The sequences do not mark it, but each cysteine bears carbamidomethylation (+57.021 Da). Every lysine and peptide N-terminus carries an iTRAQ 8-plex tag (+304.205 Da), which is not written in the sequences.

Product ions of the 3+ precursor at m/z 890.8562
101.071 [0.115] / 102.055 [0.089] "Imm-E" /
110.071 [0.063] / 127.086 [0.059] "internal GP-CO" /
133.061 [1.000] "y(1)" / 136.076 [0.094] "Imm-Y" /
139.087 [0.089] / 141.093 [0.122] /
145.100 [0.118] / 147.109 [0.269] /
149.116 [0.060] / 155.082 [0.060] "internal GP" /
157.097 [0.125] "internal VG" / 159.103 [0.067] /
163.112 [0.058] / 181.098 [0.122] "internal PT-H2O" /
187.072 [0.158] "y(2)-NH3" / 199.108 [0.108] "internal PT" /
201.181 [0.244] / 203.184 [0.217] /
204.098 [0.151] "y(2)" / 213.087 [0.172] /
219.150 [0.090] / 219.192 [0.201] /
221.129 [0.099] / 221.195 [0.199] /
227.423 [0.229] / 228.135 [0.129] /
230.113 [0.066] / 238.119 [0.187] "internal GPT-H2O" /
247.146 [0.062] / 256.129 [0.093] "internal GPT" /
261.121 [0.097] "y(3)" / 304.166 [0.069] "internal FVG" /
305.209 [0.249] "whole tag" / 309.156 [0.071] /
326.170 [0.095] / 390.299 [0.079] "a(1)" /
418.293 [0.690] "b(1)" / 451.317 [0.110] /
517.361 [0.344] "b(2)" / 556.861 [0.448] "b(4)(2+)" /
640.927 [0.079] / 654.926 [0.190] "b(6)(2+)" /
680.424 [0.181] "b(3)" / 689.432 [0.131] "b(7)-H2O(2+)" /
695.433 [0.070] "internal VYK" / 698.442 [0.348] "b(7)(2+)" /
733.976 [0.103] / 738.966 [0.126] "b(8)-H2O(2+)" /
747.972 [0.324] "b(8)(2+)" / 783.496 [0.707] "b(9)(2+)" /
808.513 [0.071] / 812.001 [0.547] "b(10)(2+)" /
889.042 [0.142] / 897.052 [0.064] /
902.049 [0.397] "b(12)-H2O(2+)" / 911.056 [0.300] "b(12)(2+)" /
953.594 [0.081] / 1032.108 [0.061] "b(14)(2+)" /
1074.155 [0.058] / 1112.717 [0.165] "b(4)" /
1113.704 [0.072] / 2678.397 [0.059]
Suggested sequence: IVYKPVSVAGPTLETFVGAN - 90%
Calculated monoisotopic mass: 2669.5254 Da; Backbone bonds with an ion: 14 of 19; Order not shown by the fragments: P5-V6, P11-T12, L13-E14, T15-V17

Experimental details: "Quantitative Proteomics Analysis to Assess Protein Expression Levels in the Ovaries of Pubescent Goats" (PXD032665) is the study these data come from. The sample analysed here came from Capra hircus. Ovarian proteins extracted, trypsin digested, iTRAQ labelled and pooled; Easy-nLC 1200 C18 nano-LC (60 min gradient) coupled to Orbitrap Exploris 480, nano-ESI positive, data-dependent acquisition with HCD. Conditions of this sample: strain: Anhui white goat; material: ovary; itraq mix: prepubertal and pubertal ovaries. Peptides were generated by digestion with trypsin.